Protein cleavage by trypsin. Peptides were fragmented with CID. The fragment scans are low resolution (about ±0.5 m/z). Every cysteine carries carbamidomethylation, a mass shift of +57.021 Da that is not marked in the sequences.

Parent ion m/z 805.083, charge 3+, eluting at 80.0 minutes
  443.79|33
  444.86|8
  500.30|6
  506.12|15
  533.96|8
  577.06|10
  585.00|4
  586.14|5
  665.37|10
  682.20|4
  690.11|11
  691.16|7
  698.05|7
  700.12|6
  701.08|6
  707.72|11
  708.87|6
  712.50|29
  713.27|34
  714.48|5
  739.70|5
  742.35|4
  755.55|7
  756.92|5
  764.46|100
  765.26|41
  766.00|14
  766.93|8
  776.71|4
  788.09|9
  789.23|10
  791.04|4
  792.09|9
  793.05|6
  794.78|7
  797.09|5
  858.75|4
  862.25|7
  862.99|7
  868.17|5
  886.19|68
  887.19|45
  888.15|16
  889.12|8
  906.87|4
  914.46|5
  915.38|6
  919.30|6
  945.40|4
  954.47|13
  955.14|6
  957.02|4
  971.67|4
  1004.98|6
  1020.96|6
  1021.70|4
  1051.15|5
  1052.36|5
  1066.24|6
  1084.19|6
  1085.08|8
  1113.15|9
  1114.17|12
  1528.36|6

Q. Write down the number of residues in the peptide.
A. A total of 23 residues.

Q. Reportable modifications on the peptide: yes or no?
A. No modifications to list.

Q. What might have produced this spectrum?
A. AVGEDILDATVSENLPVLATEEK
Confidence in the match: 99%

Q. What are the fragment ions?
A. 506.12 y4, 577.06 y5, 690.11 y6, 789.23 y7, 886.19 y8, 443.79 y8^2+, 665.37 y12^2+, 585.00 b6, 698.05 b7, 586.14 b12^2+, 707.72 b14^2+, 764.46 b15^2+, 862.25 b17^2+, 954.47 b19^2+, 1004.98 b20^2+, 868.17 y8-18, 792.09 y15-18^2+ or y15-17^2+, 691.16 y6 M+1, 887.19 y8 M+1

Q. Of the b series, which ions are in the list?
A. b6, b7, b12, b14, b15, b17, b19 and b20.